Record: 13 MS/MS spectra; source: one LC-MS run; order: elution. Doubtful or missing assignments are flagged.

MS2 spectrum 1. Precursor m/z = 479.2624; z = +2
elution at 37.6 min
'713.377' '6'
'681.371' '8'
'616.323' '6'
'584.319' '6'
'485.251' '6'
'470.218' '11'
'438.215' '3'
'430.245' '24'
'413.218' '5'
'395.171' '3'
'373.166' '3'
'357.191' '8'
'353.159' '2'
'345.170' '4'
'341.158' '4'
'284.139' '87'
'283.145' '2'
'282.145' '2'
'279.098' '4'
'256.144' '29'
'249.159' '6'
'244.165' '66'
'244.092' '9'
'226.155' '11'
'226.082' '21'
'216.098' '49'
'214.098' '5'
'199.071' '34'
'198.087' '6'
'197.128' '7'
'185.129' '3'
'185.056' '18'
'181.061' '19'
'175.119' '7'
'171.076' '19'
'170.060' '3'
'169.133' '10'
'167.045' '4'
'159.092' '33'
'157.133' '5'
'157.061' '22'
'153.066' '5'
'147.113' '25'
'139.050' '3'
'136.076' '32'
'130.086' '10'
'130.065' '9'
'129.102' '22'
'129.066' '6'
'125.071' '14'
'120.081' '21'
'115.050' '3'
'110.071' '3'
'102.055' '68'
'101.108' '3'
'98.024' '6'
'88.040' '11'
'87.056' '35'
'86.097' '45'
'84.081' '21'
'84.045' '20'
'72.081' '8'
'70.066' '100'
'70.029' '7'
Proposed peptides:
1. TNHFTIPK: 30%
2. another sequence or form: 70%
Peaks accounted for:
Imm-P 70.066
Imm-K-NH3 84.081
Imm-L/I 86.097
Imm-N 87.056
Imm-K 101.108
Imm-H 110.071
Imm-F 120.081
y1-H2O 129.102
y1-NH3 130.086
y1 147.113
b2-H2O 198.087
b2-NH3 199.071
b2 216.098
y2-H2O 226.155
y2 244.165
b3 353.159

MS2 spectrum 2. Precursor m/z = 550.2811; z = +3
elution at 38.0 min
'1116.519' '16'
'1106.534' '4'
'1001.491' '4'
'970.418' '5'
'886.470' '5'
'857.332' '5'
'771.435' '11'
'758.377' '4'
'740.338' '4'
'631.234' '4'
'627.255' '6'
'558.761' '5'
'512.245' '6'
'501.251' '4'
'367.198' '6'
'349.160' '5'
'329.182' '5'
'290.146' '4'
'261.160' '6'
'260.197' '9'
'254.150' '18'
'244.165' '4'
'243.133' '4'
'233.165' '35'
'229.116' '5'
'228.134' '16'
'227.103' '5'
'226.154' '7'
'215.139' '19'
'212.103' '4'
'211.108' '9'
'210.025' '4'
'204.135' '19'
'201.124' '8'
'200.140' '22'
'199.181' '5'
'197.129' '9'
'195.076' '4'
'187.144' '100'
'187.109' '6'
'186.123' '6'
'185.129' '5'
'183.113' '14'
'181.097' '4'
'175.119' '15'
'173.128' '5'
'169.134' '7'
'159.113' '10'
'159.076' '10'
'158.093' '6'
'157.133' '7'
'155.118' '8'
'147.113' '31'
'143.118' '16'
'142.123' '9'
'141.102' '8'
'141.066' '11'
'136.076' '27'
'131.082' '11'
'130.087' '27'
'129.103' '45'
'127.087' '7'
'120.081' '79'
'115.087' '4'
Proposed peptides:
1. TLNLTPNHYDLYGK: 95%
Peaks accounted for:
y1-H2O 129.103
y1-NH3 130.087
Imm-Y 136.076
y1 147.113
y2-H2O 186.123
y2-NH3 187.109
a2 187.144
b2-H2O 197.129
y2 204.135
b2 215.139
b3 329.182
internal PNH 349.160
y3 367.198
internal PNHYD 627.255
internal PNHYDL 740.338
y6 758.377
y9 1106.534

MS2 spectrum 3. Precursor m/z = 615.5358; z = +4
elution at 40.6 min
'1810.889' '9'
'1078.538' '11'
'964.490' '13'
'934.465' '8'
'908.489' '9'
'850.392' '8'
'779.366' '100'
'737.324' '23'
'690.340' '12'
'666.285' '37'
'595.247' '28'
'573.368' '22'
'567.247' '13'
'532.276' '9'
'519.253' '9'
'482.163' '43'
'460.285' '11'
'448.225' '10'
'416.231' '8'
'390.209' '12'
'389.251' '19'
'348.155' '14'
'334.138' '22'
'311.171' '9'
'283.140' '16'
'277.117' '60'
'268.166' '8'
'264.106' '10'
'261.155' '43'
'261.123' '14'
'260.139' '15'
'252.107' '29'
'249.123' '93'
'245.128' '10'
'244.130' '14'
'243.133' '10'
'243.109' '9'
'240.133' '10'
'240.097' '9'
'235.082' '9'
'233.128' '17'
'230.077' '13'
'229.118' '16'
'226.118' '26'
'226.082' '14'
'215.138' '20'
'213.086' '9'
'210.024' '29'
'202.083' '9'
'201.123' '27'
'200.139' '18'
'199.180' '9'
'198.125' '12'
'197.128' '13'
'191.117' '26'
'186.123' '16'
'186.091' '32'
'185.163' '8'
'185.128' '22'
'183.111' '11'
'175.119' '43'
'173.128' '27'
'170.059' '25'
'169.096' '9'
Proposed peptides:
1. HNDDIAALETWDNGKPYEQSR: 99%
Peaks accounted for:
y1 175.119
b2-NH3 235.082
y2-NH3 245.128
b2 252.107
y3 390.209
b4 482.163
y4 519.253
b5 595.247
b6 666.285
b7 737.324
y6 779.366
b8 850.392
y8 964.490
y9 1078.538

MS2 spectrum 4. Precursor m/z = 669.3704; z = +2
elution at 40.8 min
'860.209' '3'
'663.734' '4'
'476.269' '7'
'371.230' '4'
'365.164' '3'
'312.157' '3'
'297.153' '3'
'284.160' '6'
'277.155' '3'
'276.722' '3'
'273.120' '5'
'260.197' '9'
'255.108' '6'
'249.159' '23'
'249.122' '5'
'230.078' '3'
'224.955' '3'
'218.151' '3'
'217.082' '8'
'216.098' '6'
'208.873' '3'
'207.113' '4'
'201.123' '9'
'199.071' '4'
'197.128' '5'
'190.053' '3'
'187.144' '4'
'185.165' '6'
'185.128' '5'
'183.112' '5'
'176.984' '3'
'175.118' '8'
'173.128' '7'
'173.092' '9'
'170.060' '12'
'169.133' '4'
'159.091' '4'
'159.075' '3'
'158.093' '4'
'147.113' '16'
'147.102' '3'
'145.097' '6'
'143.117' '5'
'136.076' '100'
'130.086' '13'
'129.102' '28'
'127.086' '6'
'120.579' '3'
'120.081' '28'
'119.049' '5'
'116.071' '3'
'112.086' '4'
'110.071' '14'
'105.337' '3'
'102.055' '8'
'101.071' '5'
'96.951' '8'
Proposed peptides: unknown

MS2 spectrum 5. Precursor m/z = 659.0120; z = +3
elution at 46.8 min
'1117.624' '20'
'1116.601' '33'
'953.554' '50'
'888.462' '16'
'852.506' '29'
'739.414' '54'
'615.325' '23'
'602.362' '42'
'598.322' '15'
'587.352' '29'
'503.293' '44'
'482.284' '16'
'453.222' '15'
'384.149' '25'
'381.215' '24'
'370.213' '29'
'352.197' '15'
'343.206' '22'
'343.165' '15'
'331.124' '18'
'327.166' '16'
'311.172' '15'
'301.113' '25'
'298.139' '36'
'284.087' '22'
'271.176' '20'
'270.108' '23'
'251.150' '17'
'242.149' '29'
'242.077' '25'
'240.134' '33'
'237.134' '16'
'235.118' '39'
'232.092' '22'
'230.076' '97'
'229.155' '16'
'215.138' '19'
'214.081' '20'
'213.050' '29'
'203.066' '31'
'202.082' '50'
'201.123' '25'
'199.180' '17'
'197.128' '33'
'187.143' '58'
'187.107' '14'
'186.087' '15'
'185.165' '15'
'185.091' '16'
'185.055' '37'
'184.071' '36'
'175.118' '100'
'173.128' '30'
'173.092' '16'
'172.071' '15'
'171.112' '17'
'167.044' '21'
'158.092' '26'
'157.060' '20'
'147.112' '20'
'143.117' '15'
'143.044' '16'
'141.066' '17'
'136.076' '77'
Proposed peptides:
1. NDATLSGSLYTLHVSQIR: 99%
Peaks accounted for:
Imm-Y 136.076
y1-NH3 158.092
internal AT 173.092
internal LS-CO 173.128
y1 175.118
internal VS 187.107
internal TL-CO 187.143
internal TL-H2O 197.128
internal LS 201.123
a2 202.082
b2-NH3 213.050
internal SGS-H2O 214.081
internal TL 215.138
b2 230.076
internal SGS 232.092
internal HV 237.134
internal QI 242.149
internal LH 251.150
y2-NH3 271.176
b3-NH3 284.087
b3 301.113
internal TLH 352.197
y6++ 370.213
b4-H2O 384.149
y4 503.293
y5 602.362
y6 739.414
y7 852.506
y8 953.554
y9 1116.601

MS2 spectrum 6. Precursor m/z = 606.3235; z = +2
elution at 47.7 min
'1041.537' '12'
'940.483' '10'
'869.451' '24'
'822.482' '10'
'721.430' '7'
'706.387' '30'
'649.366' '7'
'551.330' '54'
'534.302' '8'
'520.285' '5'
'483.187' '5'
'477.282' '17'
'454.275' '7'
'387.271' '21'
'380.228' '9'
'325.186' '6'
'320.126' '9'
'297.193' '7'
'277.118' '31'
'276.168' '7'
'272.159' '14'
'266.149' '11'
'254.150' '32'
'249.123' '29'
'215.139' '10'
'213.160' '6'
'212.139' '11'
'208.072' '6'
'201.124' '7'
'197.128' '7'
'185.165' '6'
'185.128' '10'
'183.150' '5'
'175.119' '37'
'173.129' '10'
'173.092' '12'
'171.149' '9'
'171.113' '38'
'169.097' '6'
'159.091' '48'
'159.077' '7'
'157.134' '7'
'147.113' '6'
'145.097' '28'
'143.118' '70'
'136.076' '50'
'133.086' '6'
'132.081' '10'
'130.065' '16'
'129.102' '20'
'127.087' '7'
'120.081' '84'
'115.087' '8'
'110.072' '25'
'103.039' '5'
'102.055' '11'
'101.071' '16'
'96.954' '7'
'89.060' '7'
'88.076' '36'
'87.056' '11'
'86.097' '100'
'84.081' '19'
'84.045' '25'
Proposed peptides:
1. AVTAYGFDLVR: 85%
2. AVTAYGFDIVR: 15%
Peaks accounted for (best match):
Imm-L/I 86.097
Imm-F 120.081
Imm-Y 136.076
a2 143.118
internal TA-CO 145.097
b2 171.113
internal TA 173.092
internal VT-CO 173.129
y1 175.119
internal LV-CO 185.165
internal VT 201.124
internal LV 213.160
b3-H2O 254.150
b3 272.159
internal GFD 320.126
y5++ 325.186
y3 387.271
internal YGFD 483.187
y5 649.366
y6 706.387
y7 869.451
y8 940.483
y9 1041.537

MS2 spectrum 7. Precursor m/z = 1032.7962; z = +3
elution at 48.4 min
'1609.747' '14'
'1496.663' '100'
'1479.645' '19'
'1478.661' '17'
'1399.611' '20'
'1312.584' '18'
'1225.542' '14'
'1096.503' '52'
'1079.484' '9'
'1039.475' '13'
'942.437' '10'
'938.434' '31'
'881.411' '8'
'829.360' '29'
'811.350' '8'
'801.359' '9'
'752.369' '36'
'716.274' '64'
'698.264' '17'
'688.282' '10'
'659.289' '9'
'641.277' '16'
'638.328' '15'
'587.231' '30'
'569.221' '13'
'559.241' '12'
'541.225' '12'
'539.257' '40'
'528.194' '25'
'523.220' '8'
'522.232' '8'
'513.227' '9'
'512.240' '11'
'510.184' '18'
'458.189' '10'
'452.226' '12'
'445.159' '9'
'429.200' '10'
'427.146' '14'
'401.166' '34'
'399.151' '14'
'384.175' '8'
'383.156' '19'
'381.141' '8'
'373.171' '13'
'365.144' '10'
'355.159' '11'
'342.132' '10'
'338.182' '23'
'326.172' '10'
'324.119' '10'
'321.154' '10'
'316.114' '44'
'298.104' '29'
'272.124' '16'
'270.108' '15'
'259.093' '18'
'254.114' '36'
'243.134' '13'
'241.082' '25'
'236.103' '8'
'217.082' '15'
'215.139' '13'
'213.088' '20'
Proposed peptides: not identified

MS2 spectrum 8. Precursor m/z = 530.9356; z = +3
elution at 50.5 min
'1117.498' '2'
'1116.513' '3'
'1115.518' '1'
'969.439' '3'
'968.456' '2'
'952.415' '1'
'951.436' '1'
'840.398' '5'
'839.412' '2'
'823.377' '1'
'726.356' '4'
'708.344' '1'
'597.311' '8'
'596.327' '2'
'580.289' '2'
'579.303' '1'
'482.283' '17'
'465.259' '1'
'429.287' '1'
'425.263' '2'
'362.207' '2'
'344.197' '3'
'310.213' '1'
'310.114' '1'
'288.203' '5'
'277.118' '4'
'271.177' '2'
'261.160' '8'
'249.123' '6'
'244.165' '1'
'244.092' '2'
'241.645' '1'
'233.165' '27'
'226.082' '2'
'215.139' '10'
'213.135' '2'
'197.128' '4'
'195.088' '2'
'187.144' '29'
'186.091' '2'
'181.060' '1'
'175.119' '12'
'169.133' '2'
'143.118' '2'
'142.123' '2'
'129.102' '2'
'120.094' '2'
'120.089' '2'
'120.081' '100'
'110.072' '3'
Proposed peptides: unknown

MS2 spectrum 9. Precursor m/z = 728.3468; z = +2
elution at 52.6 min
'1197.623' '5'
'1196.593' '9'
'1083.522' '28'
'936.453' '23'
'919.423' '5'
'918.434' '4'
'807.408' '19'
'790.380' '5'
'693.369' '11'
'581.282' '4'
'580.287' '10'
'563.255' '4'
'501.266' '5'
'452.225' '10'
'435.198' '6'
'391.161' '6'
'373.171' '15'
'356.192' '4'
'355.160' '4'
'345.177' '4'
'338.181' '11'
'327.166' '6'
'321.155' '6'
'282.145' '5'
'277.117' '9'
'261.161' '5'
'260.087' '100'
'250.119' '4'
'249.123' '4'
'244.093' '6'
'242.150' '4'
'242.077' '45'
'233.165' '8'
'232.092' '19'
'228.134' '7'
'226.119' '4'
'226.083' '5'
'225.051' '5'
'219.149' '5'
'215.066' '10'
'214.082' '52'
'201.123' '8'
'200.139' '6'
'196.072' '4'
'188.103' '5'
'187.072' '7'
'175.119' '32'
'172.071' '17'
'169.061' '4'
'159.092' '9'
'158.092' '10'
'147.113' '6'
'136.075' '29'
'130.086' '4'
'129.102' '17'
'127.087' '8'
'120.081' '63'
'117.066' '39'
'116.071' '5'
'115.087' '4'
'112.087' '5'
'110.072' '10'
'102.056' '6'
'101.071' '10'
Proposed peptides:
1. LQDYERFQDNK: 70%
2. another sequence or form: 30%
Peaks accounted for:
Imm-Q 101.071
Imm-E 102.056
Imm-R-NH3 112.087
Imm-F 120.081
y1-H2O 129.102
y1-NH3 130.086
Imm-Y 136.075
y1 147.113
b2 242.150
internal FQD 391.161
y6-NH3 790.380
y6 807.408
y7-H2O 918.434
y7-NH3 919.423
y7 936.453

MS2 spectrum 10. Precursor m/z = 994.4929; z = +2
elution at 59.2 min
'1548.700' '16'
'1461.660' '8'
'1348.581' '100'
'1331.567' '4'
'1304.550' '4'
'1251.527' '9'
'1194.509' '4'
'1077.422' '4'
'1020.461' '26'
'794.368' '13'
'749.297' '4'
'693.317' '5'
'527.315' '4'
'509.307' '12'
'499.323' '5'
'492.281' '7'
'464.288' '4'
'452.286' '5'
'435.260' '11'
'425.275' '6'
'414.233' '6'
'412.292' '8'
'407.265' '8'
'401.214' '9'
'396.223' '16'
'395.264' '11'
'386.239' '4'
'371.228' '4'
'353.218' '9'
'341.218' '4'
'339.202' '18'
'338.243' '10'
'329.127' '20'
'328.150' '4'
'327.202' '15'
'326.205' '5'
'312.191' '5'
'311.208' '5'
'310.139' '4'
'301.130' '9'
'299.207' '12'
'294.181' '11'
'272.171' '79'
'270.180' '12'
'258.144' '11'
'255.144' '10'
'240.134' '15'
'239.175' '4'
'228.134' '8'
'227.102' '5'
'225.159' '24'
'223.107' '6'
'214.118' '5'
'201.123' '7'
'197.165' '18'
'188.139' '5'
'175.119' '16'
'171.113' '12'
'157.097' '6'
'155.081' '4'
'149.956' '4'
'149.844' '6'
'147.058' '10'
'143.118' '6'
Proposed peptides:
1. VNISLIVNDEEAEQC(cam)VR: 90%
Peaks accounted for:
y1 175.119
b2 214.118
a3 299.207
b3 327.202
a4 386.239
b4-H2O 396.223
b4 414.233
a5 499.323
b5-H2O 509.307
b5 527.315
y11 1348.581
y12 1461.660

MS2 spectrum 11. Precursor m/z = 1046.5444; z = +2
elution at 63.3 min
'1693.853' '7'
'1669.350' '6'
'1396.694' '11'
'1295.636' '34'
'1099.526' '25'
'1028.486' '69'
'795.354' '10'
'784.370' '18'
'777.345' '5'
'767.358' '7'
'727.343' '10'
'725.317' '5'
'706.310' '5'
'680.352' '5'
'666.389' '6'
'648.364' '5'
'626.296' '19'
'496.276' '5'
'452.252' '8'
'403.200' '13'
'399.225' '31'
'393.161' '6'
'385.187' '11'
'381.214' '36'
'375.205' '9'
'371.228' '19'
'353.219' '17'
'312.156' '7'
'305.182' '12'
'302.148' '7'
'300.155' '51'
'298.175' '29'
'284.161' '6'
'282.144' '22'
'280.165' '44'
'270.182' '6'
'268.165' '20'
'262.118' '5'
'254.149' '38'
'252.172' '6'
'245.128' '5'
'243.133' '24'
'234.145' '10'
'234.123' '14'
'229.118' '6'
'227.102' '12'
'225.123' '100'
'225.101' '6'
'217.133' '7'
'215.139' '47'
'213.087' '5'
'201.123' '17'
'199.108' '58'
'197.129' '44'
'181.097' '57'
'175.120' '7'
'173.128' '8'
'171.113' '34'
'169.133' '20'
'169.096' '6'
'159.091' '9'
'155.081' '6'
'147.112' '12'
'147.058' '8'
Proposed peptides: no confident match

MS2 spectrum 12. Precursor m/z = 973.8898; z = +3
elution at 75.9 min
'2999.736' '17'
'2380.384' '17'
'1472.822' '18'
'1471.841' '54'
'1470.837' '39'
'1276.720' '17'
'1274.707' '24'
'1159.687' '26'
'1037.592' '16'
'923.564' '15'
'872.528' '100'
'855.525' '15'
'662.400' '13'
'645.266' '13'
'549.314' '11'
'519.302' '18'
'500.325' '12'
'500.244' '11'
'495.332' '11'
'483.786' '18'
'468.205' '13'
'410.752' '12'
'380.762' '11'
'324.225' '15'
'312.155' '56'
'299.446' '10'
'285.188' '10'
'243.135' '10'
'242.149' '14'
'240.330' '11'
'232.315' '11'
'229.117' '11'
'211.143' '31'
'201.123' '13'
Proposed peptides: no confident match

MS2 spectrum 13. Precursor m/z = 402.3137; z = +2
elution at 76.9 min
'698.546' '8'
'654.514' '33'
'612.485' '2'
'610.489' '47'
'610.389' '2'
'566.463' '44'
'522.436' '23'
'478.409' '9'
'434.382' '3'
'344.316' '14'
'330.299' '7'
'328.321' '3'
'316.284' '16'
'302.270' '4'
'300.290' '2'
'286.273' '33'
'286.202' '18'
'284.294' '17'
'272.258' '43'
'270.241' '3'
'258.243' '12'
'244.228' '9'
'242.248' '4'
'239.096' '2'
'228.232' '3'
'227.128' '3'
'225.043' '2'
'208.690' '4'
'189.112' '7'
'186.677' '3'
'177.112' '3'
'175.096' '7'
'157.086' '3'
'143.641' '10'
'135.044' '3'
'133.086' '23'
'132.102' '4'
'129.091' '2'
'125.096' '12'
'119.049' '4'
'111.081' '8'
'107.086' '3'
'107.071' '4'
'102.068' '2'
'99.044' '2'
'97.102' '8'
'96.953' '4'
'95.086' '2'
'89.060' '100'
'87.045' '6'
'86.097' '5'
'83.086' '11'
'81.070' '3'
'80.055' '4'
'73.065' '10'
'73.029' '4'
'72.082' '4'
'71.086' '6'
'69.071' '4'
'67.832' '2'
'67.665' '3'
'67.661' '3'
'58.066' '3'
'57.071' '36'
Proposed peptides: no confident match

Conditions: For digestion, trypsin was used. Fragmentation: HCD.